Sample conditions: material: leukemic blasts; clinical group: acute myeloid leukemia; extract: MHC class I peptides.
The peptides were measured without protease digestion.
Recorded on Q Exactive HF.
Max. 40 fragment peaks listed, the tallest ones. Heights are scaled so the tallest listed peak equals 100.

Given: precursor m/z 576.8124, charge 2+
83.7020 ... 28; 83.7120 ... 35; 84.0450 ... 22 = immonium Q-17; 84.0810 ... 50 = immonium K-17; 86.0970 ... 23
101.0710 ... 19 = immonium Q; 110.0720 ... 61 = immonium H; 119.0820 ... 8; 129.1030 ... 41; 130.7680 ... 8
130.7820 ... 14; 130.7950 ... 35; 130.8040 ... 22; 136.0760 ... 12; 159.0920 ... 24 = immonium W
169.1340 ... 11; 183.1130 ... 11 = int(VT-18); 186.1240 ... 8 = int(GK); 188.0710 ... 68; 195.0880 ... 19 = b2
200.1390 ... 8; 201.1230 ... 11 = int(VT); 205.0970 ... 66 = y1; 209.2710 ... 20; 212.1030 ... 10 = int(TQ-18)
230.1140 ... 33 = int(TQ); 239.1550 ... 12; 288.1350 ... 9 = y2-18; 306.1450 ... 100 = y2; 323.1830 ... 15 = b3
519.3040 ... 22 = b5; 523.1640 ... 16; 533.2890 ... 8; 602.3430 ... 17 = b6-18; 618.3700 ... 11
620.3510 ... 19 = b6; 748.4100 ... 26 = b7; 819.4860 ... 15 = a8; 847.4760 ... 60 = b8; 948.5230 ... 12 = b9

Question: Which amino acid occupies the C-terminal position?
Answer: Tryptophan (W)

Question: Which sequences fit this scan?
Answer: HGKPVTQVTW
P(correct): 0.99